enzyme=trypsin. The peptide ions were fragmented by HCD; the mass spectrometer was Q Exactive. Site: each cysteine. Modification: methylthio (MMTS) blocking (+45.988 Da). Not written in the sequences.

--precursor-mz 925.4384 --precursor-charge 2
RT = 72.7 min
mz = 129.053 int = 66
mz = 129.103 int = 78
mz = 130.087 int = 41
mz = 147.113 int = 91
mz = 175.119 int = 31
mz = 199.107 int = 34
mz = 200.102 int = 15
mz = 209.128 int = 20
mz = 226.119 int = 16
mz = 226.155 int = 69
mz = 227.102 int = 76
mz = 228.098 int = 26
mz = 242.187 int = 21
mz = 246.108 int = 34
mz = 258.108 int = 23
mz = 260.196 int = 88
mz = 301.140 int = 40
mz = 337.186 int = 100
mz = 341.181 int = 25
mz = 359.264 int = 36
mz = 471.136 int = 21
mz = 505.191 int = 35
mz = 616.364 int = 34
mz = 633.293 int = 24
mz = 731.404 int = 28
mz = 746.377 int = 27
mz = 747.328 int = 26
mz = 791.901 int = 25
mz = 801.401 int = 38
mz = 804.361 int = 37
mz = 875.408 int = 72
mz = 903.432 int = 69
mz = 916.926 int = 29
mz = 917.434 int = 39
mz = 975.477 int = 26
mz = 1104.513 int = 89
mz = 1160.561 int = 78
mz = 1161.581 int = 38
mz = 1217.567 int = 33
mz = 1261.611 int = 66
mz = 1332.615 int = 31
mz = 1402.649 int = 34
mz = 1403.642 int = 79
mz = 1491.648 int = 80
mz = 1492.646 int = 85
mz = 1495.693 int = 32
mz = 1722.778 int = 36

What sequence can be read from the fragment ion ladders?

Since the precursor at m/z 925.4384 has charge 2+, its neutral mass is 1848.862 Da.

From a start of water plus a proton (19.018), the y ions read from the C-terminal end:
y1 147.113: +128.095 = K
y2 260.196: +113.083 = L/I
y3 359.264: +99.068 = V
y5 616.364: +257.100 = possibly A + W, or E + Q (order not shown)
y6 731.404: +115.040 = D
y8 975.477: +244.073 = possibly D + E, or M(+15.99) + P (order not shown)
y9 1104.513: +129.036 = E
y11 1332.615: +228.102 = possibly D + L/I, or E + V, or M + P, or N + N (order not shown)
y12 1495.693: +163.078 = Y
Delta mass, final y ion to intact peptide (MH+): 354.18 = a gap (residues unknown)

b ions: N-terminus first, starting mass one proton (1.007):
b2 226.155: +225.148 = possibly K + P (order not shown)
b? 633.293: +407.138 = a gap (residues unknown)
b? 746.377: +113.084 = L/I
b? 875.408: +129.031 = E

Between the cleavages of b 226.155 and y 1495.693, by the precursor mass: 129.03 = E
Between the cleavages of b 633.293 and y 1332.615, by the precursor mass: 115.03 = D

Sequence with mass gaps: <gap 225.148>EYDLE<gap 244.073>D<gap 257.100>VLK. L stands for leucine or isoleucine, which have the same mass.

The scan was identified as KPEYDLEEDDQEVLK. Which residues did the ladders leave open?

225.148 Da is KP, whose residues add up to 225.148.
244.073 Da is ED, whose residues add up to 244.070.
257.100 Da is QE, whose residues add up to 257.101.
Peptide mass: 1848.863 Da (calculated).

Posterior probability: 0.99
Fragment assignments: 129.103 -> y1-H2O, 130.087 -> y1-NH3, 147.113 -> y1, 199.107 -> int(PE-CO), 209.128 -> b2-NH3, 226.155 -> b2, 227.102 -> int(PE), 242.187 -> y2-H2O, 258.108 -> int(QE), 260.196 -> y2, 337.186 -> b3-H2O, 359.264 -> y3, 505.191 -> int(PEYD), 616.364 -> y5, 633.293 -> b5, 731.404 -> y6, 746.377 -> b6, 804.361 -> y13-NH3++, 875.408 -> b7, 916.926 -> prec-NH3++, 917.434 -> prec-NH3++ M+1, 975.477 -> y8, 1104.513 -> y9, 1217.567 -> y10, 1332.615 -> y11, 1495.693 -> y12